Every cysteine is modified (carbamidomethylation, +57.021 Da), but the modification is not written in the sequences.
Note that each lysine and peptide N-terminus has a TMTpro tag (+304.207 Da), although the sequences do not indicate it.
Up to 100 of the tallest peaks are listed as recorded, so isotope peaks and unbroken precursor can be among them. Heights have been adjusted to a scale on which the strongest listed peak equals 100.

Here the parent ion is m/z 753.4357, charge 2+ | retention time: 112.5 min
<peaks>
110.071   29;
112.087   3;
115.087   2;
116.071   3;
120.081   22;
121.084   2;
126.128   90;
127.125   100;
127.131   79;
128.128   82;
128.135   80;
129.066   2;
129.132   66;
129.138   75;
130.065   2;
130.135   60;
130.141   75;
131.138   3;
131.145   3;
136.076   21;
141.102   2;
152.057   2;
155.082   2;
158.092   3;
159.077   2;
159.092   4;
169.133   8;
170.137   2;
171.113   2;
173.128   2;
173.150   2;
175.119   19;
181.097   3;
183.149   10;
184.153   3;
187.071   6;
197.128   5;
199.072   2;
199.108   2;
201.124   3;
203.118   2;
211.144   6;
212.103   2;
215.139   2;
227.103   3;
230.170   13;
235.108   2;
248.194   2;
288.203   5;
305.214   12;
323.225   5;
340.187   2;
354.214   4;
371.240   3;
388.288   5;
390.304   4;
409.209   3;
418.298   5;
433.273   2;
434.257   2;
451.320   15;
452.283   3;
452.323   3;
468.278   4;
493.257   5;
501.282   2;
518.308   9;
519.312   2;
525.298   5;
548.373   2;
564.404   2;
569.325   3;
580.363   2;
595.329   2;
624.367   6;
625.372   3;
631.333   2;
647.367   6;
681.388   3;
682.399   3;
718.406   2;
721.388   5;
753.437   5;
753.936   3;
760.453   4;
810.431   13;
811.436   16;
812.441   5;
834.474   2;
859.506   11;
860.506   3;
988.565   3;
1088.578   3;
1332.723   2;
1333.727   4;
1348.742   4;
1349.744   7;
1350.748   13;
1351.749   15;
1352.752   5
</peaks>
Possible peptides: {"INDLVEFPVR": "99%"}
Mods: only the fixed ones; Elemental formula: C63[13C]7H113N15[15N]2O19; Calculated mass: 1504.8574 Da; Precursor mass error: -0.4 ppm; Bond coverage: 6 of 9; Taxon: Homo sapiens; Neutral mass: 1504.857 Da; Stretches of unproven order: N2-D3, V5-E6, P8-V9
Explained peaks: 112.087 immonium R-NH3, 120.081 immonium F, 121.084 immonium F 13C, 126.128 reporter, 127.125 reporter, 127.131 reporter, 128.128 reporter, 128.135 reporter, 129.132 reporter, 129.138 reporter, 130.135 reporter, 130.141 reporter, 131.138 reporter, 131.145 reporter, 158.092 y1-NH3, 175.119 y1, 305.214 tag ion, 354.214 y3-NH3, 371.240 y3, 390.304 a1, 418.298 b1, 501.282 y4-NH3, 518.308 y4, 519.312 y4 13C, 647.367 b3, 753.437 prec++, 753.936 prec++ 13C, 760.453 b4, 988.565 b6, 1088.578 y9

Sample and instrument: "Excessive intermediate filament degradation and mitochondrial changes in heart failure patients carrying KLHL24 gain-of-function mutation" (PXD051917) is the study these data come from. The analysed material came from Homo sapiens. Enzymatic digestion was performed using trypsin. Instrument: Orbitrap Exploris 480, HCD.